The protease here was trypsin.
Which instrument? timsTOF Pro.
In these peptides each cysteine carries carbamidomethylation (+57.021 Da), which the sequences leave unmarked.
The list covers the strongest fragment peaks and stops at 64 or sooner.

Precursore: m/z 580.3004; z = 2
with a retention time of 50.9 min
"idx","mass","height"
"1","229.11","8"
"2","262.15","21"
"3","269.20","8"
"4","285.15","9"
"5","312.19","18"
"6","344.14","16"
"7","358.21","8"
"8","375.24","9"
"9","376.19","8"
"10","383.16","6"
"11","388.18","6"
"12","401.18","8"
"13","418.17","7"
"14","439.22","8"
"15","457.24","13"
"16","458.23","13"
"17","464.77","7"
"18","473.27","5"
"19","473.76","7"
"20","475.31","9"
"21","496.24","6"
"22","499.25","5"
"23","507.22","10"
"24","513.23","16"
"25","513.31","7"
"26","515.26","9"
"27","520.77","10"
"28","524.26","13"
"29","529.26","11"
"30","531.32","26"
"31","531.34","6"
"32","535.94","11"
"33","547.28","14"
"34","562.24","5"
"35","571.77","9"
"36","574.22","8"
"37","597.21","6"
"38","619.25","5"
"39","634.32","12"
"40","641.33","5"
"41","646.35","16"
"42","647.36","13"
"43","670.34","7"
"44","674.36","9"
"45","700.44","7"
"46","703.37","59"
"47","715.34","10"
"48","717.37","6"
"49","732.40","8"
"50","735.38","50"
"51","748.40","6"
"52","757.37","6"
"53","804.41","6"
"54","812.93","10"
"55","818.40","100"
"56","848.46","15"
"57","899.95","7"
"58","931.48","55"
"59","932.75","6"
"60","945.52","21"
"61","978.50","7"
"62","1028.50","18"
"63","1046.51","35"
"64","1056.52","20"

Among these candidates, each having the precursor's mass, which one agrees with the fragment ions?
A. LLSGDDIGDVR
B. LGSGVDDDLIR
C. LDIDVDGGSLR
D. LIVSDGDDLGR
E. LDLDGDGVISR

Candidate E. Matched b and y ions: 2 for A, 2 for B, 7 for C, 1 for D and 10 for E.

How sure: 99%
Assignments: 818.40 is y8 | 703.37 is y7 | 931.48 is y9 | 1046.51 is y10 | 531.32 is y5 | 262.15 is y2 | 1028.50 is y10-H2O | 646.35 is y6 | 344.14 is int DLD | 457.24 is b4 | 375.24 is y3 | 229.11 is b2 | 401.18 is y8-NH3++ | 358.21 is y3-NH3 | 439.22 is b4-H2O | 513.31 is y5-H2O | 496.24 is b5-H2O